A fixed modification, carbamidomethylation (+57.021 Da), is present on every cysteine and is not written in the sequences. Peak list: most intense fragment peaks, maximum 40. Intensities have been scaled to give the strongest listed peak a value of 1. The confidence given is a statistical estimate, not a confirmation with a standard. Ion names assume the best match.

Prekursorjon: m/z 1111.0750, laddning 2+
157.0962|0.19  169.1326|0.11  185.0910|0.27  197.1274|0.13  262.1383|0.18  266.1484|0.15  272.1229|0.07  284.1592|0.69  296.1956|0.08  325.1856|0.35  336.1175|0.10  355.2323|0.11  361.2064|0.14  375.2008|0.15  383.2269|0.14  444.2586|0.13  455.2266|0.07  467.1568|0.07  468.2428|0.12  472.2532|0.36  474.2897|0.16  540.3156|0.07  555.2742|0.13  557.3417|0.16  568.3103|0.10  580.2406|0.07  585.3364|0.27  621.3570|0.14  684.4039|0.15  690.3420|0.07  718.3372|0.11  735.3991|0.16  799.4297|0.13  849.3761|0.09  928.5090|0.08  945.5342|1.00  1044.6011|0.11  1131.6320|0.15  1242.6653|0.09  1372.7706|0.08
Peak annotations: 262.14 y2+ +DK; 361.21 y3+ +V; 474.29 y4+ +L; 621.36 y5+ +F; 735.40 y6+ +N; 945.53 y8+ +PL; 1044.60 y9+ +V; 1131.63 y10+ +S; 1372.77 y12+ +LQ; 185.09 b2+ +SP; 284.16 b3+ +V; 383.23 b4+ +V; 555.27 b6+ +GD; 718.34 b7+ +Y; 849.38 b8+ +M; 928.51 y8-NH3+; 1242.67 y11-NH3+; 266.15 b3-H2O+; 157.10 a2+; 355.23 a4+; 690.34 a7+; 169.13 int(PV-CO); 197.13 int(PV); 272.12 int(VGD); 296.20 int(PVV); 325.19 int(PLN); 336.12 int(GDY); 375.20 int(LNF); 467.16 int(GDYM); 468.24 int(PVVGD); 472.25 int(PLNF); 585.34 int(PLNFL); 684.40 int(PLNFLV)
Candidate: SPVVGDYMLQSVPLNFLVDK
Probability correct: 0.99
Modified residues: none; Chemical formula: C102H161N23O30S; Precursor error: -6.6 ppm; Cleavages seen: 14 of 19; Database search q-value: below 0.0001; Source protein: Alkyl hydroperoxide reductase/ Thiol specific antioxidant/ Mal allergen (Fjoh_3383, A5FEG4); Location: 120-139; Order not shown by the fragments: S1-P2, G5-D6, L9-Q10, P13-L14, D19-K20

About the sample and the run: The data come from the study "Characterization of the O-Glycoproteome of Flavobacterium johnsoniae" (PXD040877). Sample from Flavobacterium johnsoniae UW101. Proteins were subjected to digestion with trypsin. Mass spectrometer: Orbitrap Fusion Lumos.